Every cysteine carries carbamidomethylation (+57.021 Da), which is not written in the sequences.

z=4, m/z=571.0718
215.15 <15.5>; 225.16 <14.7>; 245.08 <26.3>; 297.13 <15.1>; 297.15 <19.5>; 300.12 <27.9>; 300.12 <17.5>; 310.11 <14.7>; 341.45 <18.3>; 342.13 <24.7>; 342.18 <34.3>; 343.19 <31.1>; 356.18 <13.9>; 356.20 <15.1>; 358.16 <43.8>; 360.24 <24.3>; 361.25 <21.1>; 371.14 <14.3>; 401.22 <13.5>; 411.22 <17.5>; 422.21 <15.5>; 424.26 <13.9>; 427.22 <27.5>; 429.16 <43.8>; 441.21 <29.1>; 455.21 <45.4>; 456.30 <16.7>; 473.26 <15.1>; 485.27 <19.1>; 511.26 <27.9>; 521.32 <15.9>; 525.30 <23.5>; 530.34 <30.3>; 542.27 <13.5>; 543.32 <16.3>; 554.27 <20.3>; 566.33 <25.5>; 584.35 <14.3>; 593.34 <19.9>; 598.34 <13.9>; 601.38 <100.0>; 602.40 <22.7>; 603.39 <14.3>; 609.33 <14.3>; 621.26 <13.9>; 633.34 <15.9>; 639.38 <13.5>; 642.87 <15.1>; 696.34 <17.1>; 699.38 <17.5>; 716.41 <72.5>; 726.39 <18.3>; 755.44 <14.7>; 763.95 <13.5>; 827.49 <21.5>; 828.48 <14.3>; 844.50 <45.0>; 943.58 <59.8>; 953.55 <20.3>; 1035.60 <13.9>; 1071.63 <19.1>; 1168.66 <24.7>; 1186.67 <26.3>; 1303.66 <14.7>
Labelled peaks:
342.18  internal VNQ
358.16  internal DEI
360.24  y3
429.16  internal SPDE
456.30  y4-NH3
525.30  b6-H2O
530.34  y5
543.32  b6
584.35  y6-NH3
593.34  y11²⁺
601.38  y6
609.33  y17³⁺
642.87  y12²⁺
699.38  y7-NH3
716.41  y7
763.95  y14²⁺
844.50  y8
943.58  y9
1071.63  y10
1168.66  y11-NH3
Leading candidate: ALTGLSPDEIVNQVKDAGLKGR
Confidence: firm
Modified residues: none
Chemical formula: C98H169N29O33
Mass error: +6.3 ppm
Bonds covered: 12 of 21
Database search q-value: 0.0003
Neutral mass: 2280.258 Da
Residues whose order the peaks leave open: A1-L5, P7-D8, E9-I10, G18-L19, K20-R22

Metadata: The peptides result from digestion with trypsin.